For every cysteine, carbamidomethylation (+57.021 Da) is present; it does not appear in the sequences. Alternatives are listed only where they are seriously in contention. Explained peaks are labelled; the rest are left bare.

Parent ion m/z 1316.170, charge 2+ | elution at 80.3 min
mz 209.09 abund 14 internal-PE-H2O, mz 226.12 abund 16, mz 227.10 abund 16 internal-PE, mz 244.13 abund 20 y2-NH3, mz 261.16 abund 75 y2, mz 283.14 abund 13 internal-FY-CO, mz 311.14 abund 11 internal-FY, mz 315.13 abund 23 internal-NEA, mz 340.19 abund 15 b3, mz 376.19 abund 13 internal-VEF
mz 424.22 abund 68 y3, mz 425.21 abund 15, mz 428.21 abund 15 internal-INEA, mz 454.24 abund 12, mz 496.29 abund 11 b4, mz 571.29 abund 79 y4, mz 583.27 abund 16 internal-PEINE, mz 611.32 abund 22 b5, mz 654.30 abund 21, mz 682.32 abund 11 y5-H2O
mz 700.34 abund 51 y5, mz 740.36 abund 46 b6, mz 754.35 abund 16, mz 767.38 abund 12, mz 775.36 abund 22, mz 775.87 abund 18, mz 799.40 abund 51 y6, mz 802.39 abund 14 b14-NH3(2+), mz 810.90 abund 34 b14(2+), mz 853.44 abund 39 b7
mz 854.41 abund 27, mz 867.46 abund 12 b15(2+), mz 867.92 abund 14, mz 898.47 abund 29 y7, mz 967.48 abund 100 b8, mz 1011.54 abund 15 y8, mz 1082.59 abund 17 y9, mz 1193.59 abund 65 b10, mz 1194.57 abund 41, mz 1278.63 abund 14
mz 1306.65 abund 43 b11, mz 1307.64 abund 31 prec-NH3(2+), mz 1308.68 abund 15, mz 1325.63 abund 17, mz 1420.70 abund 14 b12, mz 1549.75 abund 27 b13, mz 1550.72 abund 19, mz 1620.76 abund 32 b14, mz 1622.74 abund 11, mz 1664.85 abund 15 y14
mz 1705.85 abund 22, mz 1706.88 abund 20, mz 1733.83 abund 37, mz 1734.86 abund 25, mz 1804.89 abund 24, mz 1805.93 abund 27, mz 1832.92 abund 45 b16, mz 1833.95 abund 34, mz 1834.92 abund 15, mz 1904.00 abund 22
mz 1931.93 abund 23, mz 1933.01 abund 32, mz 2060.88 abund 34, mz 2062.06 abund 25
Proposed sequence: LPERDEINPEINEALVVEFYNK
ID confidence: 0.99
Also possible: none in contention
Mods: none; Formula: C118H183N29O39; Monoisotopic mass: 2630.3228 Da; Share of listed intensity explained: 64%; Bond coverage: 17 of 21; Protein: Small ribosomal subunit protein uS4 (rpsD, P66565); Protein positions: 180-201; Species: Streptococcus pneumoniae; Order not shown by the fragments: L1-E3, P9-E10, N21-K22

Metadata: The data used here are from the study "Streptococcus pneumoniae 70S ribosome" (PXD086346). The origin of the sample is Streptococcus pneumoniae TIGR4. The study checks for ribosomal protein bL27 and its N-terminal processing in purified 70S ribosomes of Streptococcus pneumoniae. Ribosomes from wild-type TIGR4 are compared with those from a TIGR4 mutant lacking the Prp protease, one run each. The sample: strain: TIGR4; material: purified 70S ribosome; extract: in-gel trypsin digest, three gel slices. Peptides were generated by digestion with trypsin. MS used: Q Exactive HF.